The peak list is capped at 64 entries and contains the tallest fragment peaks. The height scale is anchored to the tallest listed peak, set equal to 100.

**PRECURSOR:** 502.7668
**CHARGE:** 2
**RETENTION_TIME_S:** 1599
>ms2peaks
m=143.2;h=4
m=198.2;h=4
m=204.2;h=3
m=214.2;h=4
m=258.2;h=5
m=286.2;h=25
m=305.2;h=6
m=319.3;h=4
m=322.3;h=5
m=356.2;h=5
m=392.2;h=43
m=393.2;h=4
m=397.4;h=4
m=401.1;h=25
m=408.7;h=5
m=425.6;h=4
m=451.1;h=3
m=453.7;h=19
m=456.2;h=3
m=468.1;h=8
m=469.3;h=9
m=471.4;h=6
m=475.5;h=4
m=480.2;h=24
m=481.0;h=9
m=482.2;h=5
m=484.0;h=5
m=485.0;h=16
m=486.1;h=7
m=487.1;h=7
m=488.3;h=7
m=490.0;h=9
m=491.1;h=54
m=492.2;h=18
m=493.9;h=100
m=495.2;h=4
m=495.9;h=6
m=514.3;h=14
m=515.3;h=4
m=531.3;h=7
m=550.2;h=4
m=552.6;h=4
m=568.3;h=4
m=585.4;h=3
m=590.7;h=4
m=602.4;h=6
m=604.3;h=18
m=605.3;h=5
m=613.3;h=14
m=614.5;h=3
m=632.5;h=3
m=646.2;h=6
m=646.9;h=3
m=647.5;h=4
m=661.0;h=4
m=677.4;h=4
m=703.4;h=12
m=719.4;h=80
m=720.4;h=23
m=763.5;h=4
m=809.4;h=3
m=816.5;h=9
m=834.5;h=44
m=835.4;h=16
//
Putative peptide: [Carbamidomethyl]-LDDLVSTGK (confidence 85%)
Chemical formula: C42H73N11O17
Calculated mass: 1003.5186 Da
Precursor error: +0.5 ppm
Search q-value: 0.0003
From protein: ATP-dependent RNA helicase DDX1 (Ddx1, Q641Y8)
Residues: 350-358
Organism: Rattus norvegicus
Precursor neutral mass: 1003.519 Da
Order not fixed by the main ion series: G8-K9
What each peak is: a1 = 143.2 | y2 = 204.2 | a2 = 258.2 | b2 = 286.2 | y3 = 305.2 | y4 = 392.2 | y4 isotope = 393.2 | b3 = 401.1 | y5 = 491.1 | y5 isotope = 492.2 | parent-18(2+) = 493.9 | b4 = 514.3 | b4 isotope = 515.3 | y6 = 604.3 | y6 isotope = 605.3 | b5 = 613.3 | y7 = 719.4 | y7 isotope = 720.4 | y8 = 834.5 | y8 isotope = 835.4

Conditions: Species of origin: Rattus norvegicus. The protein sample was treated with trypsin for digestion. The instrument was LTQ Orbitrap Elite, and the fragmentation method was CID. Fragment masses are of low resolution, good to about 0.5 m/z.